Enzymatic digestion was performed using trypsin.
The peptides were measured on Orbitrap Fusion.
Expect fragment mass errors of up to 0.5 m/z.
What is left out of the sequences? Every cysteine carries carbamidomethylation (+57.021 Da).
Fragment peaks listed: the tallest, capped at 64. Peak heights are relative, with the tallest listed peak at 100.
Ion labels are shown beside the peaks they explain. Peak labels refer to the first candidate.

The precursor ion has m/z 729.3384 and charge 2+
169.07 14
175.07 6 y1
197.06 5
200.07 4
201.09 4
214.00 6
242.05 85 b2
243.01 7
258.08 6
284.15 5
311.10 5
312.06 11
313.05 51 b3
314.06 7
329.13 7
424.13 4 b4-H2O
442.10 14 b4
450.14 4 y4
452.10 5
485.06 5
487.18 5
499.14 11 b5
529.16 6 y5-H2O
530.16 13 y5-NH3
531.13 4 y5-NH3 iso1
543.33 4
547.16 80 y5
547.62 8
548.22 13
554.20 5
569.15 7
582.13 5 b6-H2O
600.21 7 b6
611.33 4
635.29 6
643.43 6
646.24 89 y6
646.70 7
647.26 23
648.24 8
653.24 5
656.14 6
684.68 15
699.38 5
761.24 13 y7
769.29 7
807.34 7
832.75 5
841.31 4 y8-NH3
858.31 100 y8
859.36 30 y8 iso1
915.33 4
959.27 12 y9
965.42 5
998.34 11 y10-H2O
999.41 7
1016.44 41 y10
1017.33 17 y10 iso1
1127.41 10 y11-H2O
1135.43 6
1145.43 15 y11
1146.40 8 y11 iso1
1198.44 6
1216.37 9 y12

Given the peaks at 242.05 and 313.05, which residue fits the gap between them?
The spacing comes out at 71.00. That corresponds to alanine (A), residue mass 71.04.

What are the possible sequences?
(+42.01)-AQAEGTPDVPSMGR
Conf.: confident, 99%